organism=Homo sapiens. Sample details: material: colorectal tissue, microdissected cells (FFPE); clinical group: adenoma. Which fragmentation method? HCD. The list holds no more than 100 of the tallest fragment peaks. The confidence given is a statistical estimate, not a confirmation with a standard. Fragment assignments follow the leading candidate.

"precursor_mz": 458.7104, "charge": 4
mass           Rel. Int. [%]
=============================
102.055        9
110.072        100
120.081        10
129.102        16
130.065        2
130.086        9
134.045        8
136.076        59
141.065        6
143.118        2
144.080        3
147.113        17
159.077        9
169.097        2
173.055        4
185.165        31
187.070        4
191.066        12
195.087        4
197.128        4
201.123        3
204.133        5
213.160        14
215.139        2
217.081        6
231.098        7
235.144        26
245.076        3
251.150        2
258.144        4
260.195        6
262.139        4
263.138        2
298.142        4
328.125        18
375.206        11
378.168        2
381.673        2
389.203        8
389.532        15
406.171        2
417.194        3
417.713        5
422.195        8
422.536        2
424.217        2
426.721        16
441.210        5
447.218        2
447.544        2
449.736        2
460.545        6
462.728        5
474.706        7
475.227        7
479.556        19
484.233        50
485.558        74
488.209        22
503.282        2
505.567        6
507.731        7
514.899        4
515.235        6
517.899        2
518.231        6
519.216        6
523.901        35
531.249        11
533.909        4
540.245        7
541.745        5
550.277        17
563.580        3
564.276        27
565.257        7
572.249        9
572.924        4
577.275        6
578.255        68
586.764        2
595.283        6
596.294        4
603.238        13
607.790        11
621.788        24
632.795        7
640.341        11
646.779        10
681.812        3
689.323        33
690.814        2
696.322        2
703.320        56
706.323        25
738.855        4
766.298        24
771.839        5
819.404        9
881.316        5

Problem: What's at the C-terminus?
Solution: Aspartate, symbol D.

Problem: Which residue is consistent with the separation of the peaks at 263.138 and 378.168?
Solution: Observed difference: 115.030. Matching residue: aspartate (D). Residue mass: 115.027.

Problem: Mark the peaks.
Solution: 110.072 (imm. H), 134.045 (y(1)), 136.076 (imm. Y), 173.055 (y(2)-H2O), 191.066 (y(2)), 195.087 (int(HG)), 217.081 (int(DT)), 235.144 (a(2)), 251.150 (int(LH)), 263.138 (b(2)), 298.142 (y(6)++), 328.125 (y(3)), 378.168 (b(3)), 417.713 (y(8)-H2O++), 426.721 (y(8)++), 441.210 (y(4)), 475.227 (y(9)-H2O++), 484.233 (y(9)++), 485.558 (y(13)+++), 488.209 (int(DTRD)), 523.901 (y(14)+++), 541.745 (y(10)++), 577.275 (y(6)-H2O), 578.255 (y(15)+++), 595.283 (y(6)), 696.322 (y(7))

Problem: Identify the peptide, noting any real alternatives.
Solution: VYDTRDDDRTPGLHGD
Probability: 0.99